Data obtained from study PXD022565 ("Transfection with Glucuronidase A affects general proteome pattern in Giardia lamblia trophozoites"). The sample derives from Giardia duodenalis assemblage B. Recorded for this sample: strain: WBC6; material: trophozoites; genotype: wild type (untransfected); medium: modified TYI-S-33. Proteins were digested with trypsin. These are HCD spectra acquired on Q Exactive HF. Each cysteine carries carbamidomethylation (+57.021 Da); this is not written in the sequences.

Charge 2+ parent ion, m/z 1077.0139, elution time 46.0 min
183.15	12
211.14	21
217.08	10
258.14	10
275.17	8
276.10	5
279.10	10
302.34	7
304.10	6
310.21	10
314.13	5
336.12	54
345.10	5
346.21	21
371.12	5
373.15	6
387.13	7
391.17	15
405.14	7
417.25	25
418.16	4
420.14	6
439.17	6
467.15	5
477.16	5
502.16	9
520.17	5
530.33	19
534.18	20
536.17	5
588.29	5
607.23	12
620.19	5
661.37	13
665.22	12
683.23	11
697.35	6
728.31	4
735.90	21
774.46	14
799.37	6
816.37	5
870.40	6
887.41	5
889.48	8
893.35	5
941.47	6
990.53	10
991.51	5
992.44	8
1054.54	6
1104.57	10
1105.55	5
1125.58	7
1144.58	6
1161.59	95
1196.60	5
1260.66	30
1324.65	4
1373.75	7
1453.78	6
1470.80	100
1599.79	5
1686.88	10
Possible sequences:
  YDGMSEPLVGNTDLMLAAQK: almost certain
PTMs: none
Chemical formula: C92H149N23O32S2
Calculated mass: 2152.0180 Da
Error: -2.2 ppm
Matched intensity: 75%
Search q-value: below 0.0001
Observed mass: 2152.013 Da
Stretches of unproven order: Y1-D2, S5-E6, Q19-K20
Assigned peaks: internal PL-CO at 183.15 | internal PL at 211.14 | internal SE at 217.08 | y2-NH3 at 258.14 | y2 at 275.17 | internal GMS at 276.10 | b2 at 279.10 | internal DGM at 304.10 | internal PLV at 310.21 | internal SEP at 314.13 | b3 at 336.12 | y3 at 346.21 | internal GMSE at 405.14 | y4 at 417.25 | a4 at 439.17 | b4 at 467.15 | y5 at 530.33 | y6 at 661.37 | b6-H2O at 665.22 | b6 at 683.23 | y14++ at 735.90 | y7 at 774.46 | y8 at 889.48 | y9 at 990.53 | b9 at 992.44 | y10 at 1104.57 | y11-NH3 at 1144.58 | y11 at 1161.59 | y12 at 1260.66 | y13 at 1373.75 | y14-NH3 at 1453.78 | y14 at 1470.80 | y16 at 1686.88